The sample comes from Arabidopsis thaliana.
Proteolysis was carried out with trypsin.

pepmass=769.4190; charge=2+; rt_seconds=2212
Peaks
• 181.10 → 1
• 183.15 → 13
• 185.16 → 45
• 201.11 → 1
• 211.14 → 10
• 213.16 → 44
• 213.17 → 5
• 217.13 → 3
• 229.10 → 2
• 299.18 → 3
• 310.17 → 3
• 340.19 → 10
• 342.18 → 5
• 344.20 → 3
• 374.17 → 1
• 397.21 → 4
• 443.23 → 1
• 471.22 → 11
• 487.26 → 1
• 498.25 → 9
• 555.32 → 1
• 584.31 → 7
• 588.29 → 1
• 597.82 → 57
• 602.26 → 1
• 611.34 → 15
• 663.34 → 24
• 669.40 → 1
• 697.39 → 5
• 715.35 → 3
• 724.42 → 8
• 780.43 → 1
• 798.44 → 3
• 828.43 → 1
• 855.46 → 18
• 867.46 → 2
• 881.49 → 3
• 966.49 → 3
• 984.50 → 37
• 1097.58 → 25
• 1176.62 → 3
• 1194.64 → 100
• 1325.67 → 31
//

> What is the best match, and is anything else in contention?
VIMPLEMILTSYK
Probability correct: 99%
Other possibilities: none

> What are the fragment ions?
1194.64 -> y10 | 597.82 -> y10++ | 185.16 -> a2 | 213.16 -> b2 | 984.50 -> y8 | 1325.67 -> y11 | 1097.58 -> y9 | 663.34 -> y11++ | 855.46 -> y7 | 611.34 -> y5 | 183.15 -> internal PL-CO | 471.22 -> internal MPLE | 340.19 -> internal PLE | 211.14 -> internal PL | 498.25 -> y4 | 724.42 -> y6 | 584.31 -> internal PLEMI | 697.39 -> internal PLEMIL | 342.18 -> internal IMP | 397.21 -> y3 | 1176.62 -> y10-H2O | 310.17 -> y2 | 344.20 -> b3 | 966.49 -> y8-H2O | 229.10 -> internal MP | 201.11 -> internal MP-CO | 487.26 -> internal LEMI | 374.17 -> internal LEM

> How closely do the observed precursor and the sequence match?
The expected m/z is 769.4221, making the error -4.0 ppm.

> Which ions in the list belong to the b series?
b2 and b3.

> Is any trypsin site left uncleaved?
No site was missed.

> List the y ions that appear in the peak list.
y2, y3, y4, y5, y6, y7, y8, y9, y10 and y11.